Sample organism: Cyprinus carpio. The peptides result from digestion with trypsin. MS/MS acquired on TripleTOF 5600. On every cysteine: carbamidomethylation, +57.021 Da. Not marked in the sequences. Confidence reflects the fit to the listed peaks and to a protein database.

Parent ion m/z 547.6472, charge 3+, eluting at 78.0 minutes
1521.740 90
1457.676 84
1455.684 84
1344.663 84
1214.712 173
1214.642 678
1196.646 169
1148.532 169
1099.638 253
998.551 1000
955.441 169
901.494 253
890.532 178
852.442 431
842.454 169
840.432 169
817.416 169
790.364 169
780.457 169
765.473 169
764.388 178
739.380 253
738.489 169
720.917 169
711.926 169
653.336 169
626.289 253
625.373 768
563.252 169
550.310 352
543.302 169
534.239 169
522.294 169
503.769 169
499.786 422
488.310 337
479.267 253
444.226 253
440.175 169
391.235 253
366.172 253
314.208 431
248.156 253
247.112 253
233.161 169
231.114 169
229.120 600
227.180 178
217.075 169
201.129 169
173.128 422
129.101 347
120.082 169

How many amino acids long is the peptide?
It contains 14 residues.

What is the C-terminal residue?
Lysine, K.

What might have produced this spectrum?
SLLIDTPYIHDILK
Confidence: 99%
Alternatives: none

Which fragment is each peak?
488.310: y(4), 625.373: y(5), 998.551: y(8), 499.786: y(8)(2+), 550.310: y(9)(2+), 1214.642: y(10), 720.917: y(12)(2+), 314.208: b(3), 129.101: y(1)-H2O, 1196.646: y(10)-H2O, 173.128: a(2), 739.380: internal PYIHDI

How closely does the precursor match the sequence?
By calculation the m/z is 547.6468, which means an error of +0.8 ppm.

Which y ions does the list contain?
y4, y5, y8, y9, y10 and y12.